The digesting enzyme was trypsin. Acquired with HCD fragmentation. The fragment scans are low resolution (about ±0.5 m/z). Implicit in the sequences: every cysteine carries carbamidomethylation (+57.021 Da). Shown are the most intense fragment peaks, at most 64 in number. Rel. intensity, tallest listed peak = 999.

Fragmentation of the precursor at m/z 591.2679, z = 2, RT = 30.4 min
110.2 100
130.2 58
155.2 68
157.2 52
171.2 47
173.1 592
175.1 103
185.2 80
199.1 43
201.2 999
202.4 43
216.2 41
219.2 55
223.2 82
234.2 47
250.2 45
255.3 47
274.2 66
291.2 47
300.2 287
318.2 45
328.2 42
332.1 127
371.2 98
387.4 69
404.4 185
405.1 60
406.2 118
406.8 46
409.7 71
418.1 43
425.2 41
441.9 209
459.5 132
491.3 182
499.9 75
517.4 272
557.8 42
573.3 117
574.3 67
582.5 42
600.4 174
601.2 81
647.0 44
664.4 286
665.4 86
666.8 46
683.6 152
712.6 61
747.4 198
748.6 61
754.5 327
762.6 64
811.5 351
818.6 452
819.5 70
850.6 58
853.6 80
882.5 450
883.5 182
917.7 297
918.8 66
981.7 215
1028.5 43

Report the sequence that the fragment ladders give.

Precursor m/z 591.2679, charge 2+, neutral mass 1180.521 Da.

For the y series, read from the C-terminus and start from water plus a proton (19.018):
y1 175.1: +156.1 = R
y3 404.4: +229.3 = possibly D + N, or K/Q + T (order not shown)
y4 517.4: +113.0 = L/I
y5 664.4: +147.0 = possibly F, or M(+15.99)
y6 811.5: +147.1 = possibly F, or M(+15.99)
y7 882.5: +71.0 = A
y8 981.7: +99.2 = V
Final y -> MH+: 199.8 = possibly A + E, or L/I + S, or T + V (order not shown)

b series read N-terminus first; origin at a proton (1.007):
b2 201.2: +200.2 = possibly A + E, or L/I + S, or T + V (order not shown)
b3 300.2: +99.0 = V
b4 371.2: +71.0 = A
b6 665.4: +294.2 = possibly F + F, or F + M(+15.99), or M + Y, or M(+15.99) + M(+15.99) (order not shown)

Reading, N- to C-terminus: [200.2 Da]VA[147.1 Da][147.0 Da]L[229.3 Da]R (unresolved stretches are given as masses). Leu and Ile weigh the same, so both are written L.

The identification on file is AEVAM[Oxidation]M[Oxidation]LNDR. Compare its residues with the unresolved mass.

The gap of 200.2 is AE, calculated 200.080.
The gap of 147.1 is M[Oxidation], calculated 147.035.
The gap of 147.0 is M[Oxidation], calculated 147.035.
The gap of 229.3 is ND, calculated 229.070.
Its calculated mass is 1180.522 Da, and the precursor gives 1180.521.

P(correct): 99%
Fragment assignments: y1+ 175.1, y3+ 404.4, y4+ 517.4, y5+ 664.4, y6+ 811.5, y6++ 406.2, y7+ 882.5, y7++ 441.9, y8+ 981.7, y8++ 491.3, b2+ 201.2, b3+ 300.2, b4+ 371.2, b6+ 665.4, y1-H2O+ 157.2, y3-NH3+ 387.4, a2+ 173.1, prec-H2O++ 582.5, y7+ 13C 883.5